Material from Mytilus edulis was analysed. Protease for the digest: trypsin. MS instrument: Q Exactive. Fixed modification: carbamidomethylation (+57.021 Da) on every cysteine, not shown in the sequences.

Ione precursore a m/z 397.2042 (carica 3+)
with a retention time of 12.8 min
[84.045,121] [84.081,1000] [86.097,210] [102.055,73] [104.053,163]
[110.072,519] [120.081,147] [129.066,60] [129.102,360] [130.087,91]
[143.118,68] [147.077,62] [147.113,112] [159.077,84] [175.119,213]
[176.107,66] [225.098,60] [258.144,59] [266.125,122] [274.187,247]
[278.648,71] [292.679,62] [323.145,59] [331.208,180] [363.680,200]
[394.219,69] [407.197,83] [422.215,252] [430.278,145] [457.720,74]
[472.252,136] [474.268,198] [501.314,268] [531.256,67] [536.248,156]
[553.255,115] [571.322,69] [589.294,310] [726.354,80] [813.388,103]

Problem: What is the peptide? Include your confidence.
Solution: KFTSHDAEVR (prob. 99%)

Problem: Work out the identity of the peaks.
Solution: y1 at 175.119, y2 at 274.187, y4 at 474.268, y5 at 589.294, y6 at 726.354, y6++ at 363.680, y7 at 813.388, y7++ at 407.197, y8++ at 457.720, y9++ at 531.256, immonium E-H2O at 84.045, immonium K-NH3 at 84.081, immonium E at 102.055, immonium H at 110.072, immonium F at 120.081

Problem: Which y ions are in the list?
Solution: y1, y2, y4, y5, y6, y7, y8 and y9.

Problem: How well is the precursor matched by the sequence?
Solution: The calculated m/z comes out at 397.2035, for an error of +1.7 ppm.

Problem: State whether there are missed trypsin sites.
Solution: 1 (after K1).